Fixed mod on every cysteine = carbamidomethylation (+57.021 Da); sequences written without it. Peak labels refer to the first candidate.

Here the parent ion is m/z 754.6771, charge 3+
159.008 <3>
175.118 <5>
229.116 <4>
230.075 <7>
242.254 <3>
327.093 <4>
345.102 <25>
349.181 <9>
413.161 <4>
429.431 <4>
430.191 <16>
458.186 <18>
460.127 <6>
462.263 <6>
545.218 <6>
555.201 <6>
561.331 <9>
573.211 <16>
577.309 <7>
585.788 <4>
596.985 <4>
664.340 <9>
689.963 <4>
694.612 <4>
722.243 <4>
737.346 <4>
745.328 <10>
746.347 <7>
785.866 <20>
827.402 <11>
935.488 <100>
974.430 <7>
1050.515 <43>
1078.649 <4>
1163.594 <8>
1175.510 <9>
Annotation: 175.12 is y1; 577.31 is y5; 664.34 is y6; 827.40 is y7; 1175.51 is y10; 737.35 is y14^2+; 785.87 is y15^2+; 345.10 is b4; 458.19 is b5; 327.09 is b4-H2O; 430.19 is a5; 230.08 is int(GDG)
Top candidate: DGDGIFSPGGAISNM(+15.99)YSIM(+15.99)AAR
Match confidence: strong
Molecular formula: C95H148N26O34S2; Explained intensity: 33%; From protein: Glutamate decarboxylase 1 (GAD1, Q99259); Location: 243-264; Residues the ladder does not order: D1-G4, F6-S7, G9-I12, S13-M15, I18-A21

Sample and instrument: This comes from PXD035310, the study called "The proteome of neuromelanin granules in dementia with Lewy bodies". The material is from Homo sapiens. Proteins were subjected to digestion with trypsin. Spectra were recorded on Orbitrap Fusion Lumos using HCD fragmentation.